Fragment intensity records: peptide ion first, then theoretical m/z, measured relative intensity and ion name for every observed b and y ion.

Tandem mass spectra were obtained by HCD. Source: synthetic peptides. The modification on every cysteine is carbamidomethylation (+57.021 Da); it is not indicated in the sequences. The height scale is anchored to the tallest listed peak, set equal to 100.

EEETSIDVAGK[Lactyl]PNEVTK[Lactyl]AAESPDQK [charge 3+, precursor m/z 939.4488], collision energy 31
138.09 / 1 = y2++, 147.11 / 24 = y1, 244.13 / 2 = y4++, 259.09 / 15 = b2,
275.17 / 34 = y2, 388.14 / 18 = b3, 390.20 / 7 = y3, 487.25 / 89 = y4,
489.18 / 9 = b4, 523.26 / 27 = y9++, 573.79 / 5 = y10++, 574.28 / 100 = y5,
576.21 / 11 = b5, 689.30 / 9 = b6, 703.33 / 43 = y6, 774.36 / 66 = y7,
793.39 / 32 = y14++, 804.33 / 11 = b7, 835.89 / 2 = b15++, 845.40 / 73 = y8,
893.45 / 9 = y15++, 903.39 / 9 = b8, 921.96 / 1 = y16++, 957.48 / 9 = y17++,
1031.45 / 10 = b10, 1045.52 / 26 = y9, 1057.51 / 2 = b19++, 1064.52 / 1 = y19++,
1146.56 / 50 = y10, 1214.07 / 3 = b22++, 1245.63 / 13 = y11, 1374.67 / 3 = y12,
1585.77 / 23 = y14, 1913.95 / 2 = y17

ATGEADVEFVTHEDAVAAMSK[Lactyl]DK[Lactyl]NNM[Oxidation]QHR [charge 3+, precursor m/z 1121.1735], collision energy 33
173.09 / 19 = b2, 175.12 / 100 = y1, 312.18 / 36 = y2, 359.16 / 25 = b4,
408.18 / 7 = y6++, 440.24 / 20 = y3, 545.22 / 25 = b6, 644.29 / 11 = b7,
701.31 / 25 = y5, 815.36 / 27 = y6, 930.94 / 8 = y15++, 1015.47 / 29 = y7,
1130.50 / 25 = y8, 1330.62 / 12 = y9, 1417.65 / 34 = y10, 1501.64 / 9 = b14,
1548.69 / 14 = y11, 1572.68 / 22 = b15, 1619.73 / 11 = y12, 1690.76 / 12 = y13,
1860.87 / 11 = y15

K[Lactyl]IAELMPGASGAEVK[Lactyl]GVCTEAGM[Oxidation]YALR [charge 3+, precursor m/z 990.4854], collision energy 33
175.12 / 100 = y1, 288.20 / 24 = y2, 314.21 / 68 = b2, 385.24 / 37 = b3,
514.29 / 33 = b4, 522.30 / 29 = y4, 627.37 / 46 = b5, 726.36 / 78 = y6,
758.41 / 53 = b6, 797.40 / 65 = y7, 926.44 / 60 = y8, 983.52 / 18 = b9,
1027.49 / 44 = y9, 1327.66 / 30 = b13, 1343.61 / 28 = y12

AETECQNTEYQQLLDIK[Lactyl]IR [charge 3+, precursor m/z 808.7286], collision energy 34
175.12 / 100 = y1, 201.09 / 14 = b2, 288.20 / 11 = y2, 488.32 / 16 = y3,
601.40 / 19 = y4, 716.43 / 21 = y5, 829.51 / 29 = y6, 942.60 / 14 = y7

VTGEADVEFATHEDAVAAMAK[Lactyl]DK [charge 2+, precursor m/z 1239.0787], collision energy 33
147.11 / 33 = y1, 262.14 / 82 = y2, 387.19 / 44 = b4, 462.26 / 100 = y3,
533.29 / 62 = y4, 573.25 / 43 = b6, 664.33 / 46 = y5, 735.37 / 39 = y6,
806.41 / 49 = y7

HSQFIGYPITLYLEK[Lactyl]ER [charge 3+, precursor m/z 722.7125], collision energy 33
175.12 / 19 = y1, 225.10 / 5 = b2, 304.16 / 8 = y2, 307.16 / 1 = b5++,
335.67 / 6 = b6++, 353.16 / 4 = b3, 373.71 / 2 = y5++, 417.20 / 8 = b7++,
455.24 / 2 = y6++, 465.73 / 8 = b8++, 500.23 / 11 = b4, 504.28 / 25 = y3,
572.79 / 5 = b10++, 613.31 / 13 = b5, 633.32 / 47 = y4, 667.37 / 1 = y10++,
670.33 / 49 = b6, 746.40 / 61 = y5, 833.39 / 100 = b7, 909.47 / 84 = y6,
930.45 / 2 = b8, 1022.55 / 31 = y7, 1043.53 / 9 = b9, 1123.60 / 68 = y8,
1144.58 / 6 = b10, 1236.68 / 9 = y9, 1257.66 / 6 = b11, 1333.74 / 11 = y10,
1420.73 / 2 = b12, 1553.82 / 1 = y12

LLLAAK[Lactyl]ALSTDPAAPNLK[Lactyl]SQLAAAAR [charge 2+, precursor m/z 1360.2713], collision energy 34
175.12 / 10 = y1, 227.18 / 17 = b2, 246.16 / 13 = y2, 317.19 / 9 = y3,
340.26 / 10 = b3, 388.23 / 11 = y4, 411.30 / 8 = b4, 459.27 / 13 = y5,
482.33 / 12 = b5, 682.45 / 15 = b6, 700.41 / 7 = y7, 753.49 / 18 = b7,
787.44 / 7 = y8, 987.56 / 6 = y9, 1311.74 / 58 = y12, 1382.78 / 15 = y13,
1550.86 / 100 = y15, 1853.97 / 12 = y18

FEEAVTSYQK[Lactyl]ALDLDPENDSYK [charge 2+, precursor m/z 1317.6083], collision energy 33
147.11 / 13 = y1, 277.12 / 16 = b2, 397.21 / 17 = y3, 406.16 / 22 = b3,
477.20 / 22 = b4, 852.37 / 100 = y7, 1195.51 / 20 = y10

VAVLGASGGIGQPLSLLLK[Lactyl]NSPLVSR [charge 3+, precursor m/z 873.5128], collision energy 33
171.11 / 27 = b2, 175.12 / 13 = y1, 262.15 / 49 = y2, 270.18 / 41 = b3,
361.22 / 12 = y3, 383.27 / 10 = b4, 440.29 / 4 = b5, 474.30 / 2 = y4,
486.78 / 4 = y8++, 511.32 / 13 = b6, 543.32 / 2 = y9++, 571.36 / 48 = y5,
598.36 / 5 = b7, 599.86 / 1 = y10++, 655.38 / 6 = b8, 658.39 / 45 = y6,
712.40 / 18 = b9, 772.43 / 100 = y7, 804.99 / 3 = y14++, 825.48 / 19 = b10,
882.50 / 8 = b11, 972.55 / 86 = y8, 982.58 / 1 = y18++, 1010.56 / 47 = b12,
1024.59 / 1 = b21++, 1085.63 / 74 = y9, 1198.72 / 36 = y10, 1220.70 / 2 = b14,
1222.71 / 1 = b25++, 1307.73 / 3 = b15, 1311.80 / 11 = y11, 1398.83 / 23 = y12,
1420.82 / 2 = b16, 1511.92 / 2 = y13, 1533.90 / 2 = b17, 1608.97 / 22 = y14,
1794.05 / 2 = y16

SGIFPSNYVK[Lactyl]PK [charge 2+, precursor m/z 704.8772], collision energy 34
145.06 / 2 = b2, 147.11 / 13 = y1, 244.17 / 37 = y2, 258.14 / 69 = b3,
405.21 / 4 = b4, 444.28 / 36 = y3, 502.77 / 37 = y8++, 543.35 / 11 = y4,
576.31 / 13 = y9++, 706.41 / 9 = y5, 820.46 / 14 = y6, 907.49 / 27 = y7,
1004.54 / 100 = y8, 1151.61 / 18 = y9, 1165.59 / 8 = b10

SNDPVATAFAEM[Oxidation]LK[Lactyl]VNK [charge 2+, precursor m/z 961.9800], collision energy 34
147.11 / 98 = y1, 202.08 / 57 = b2, 261.16 / 72 = y2, 317.11 / 100 = b3,
360.22 / 35 = y3, 414.16 / 43 = b4, 513.23 / 35 = b5, 560.34 / 52 = y4,
1103.50 / 64 = b11, 1167.61 / 37 = y9, 1410.73 / 35 = y12

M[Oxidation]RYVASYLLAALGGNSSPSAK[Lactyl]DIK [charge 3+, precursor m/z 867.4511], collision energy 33
147.11 / 27 = y1, 260.20 / 22 = y2, 375.22 / 16 = y3, 444.21 / 35 = b7++,
500.75 / 70 = b8++, 557.29 / 59 = b9++, 575.34 / 28 = y4, 592.81 / 31 = b10++,
646.38 / 10 = y5, 724.34 / 11 = b6, 830.46 / 79 = y7, 887.41 / 86 = b7,
917.49 / 28 = y8, 1000.49 / 100 = b8, 1004.53 / 18 = y9, 1113.56 / 28 = b21++,
1113.58 / 28 = b9, 1118.57 / 8 = y10, 1175.59 / 30 = y11, 1184.61 / 9 = b10,
1227.62 / 9 = b23++, 1232.61 / 75 = y12, 1255.65 / 23 = b11, 1345.70 / 20 = y13,
1416.73 / 8 = y14

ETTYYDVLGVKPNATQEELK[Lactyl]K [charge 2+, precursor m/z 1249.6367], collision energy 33
147.11 / 6 = y1, 332.15 / 16 = b3, 347.23 / 53 = y2, 460.31 / 15 = y3,
495.21 / 6 = b4, 589.36 / 11 = y4, 658.27 / 4 = b5, 718.40 / 11 = y5,
757.41 / 3 = y13++, 773.30 / 18 = b6, 813.96 / 6 = y14++, 846.46 / 5 = y6,
863.49 / 9 = y15++, 872.37 / 11 = b7, 921.00 / 4 = y16++, 947.50 / 9 = y7,
1002.54 / 3 = y17++, 1018.54 / 10 = y8, 1042.47 / 8 = b9, 1084.07 / 4 = y18++,
1132.58 / 7 = y9, 1185.12 / 4 = y20++, 1229.64 / 100 = y10, 1357.73 / 48 = y11,
1456.80 / 11 = y12, 1513.82 / 54 = y13, 1626.91 / 25 = y14, 1725.97 / 6 = y15,
1841.00 / 9 = y16

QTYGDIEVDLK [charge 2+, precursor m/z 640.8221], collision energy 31
147.11 / 92 = y1, 230.11 / 36 = b2, 260.20 / 100 = y2, 302.17 / 2 = y5++,
375.22 / 58 = y3, 393.18 / 8 = b3, 474.29 / 53 = y4, 526.27 / 6 = y9++,
565.23 / 5 = b5, 603.33 / 77 = y5, 678.31 / 9 = b6, 716.42 / 46 = y6,
831.45 / 29 = y7, 888.47 / 81 = y8, 906.42 / 5 = b8, 1021.45 / 4 = b9,
1051.53 / 55 = y9, 1152.58 / 8 = y10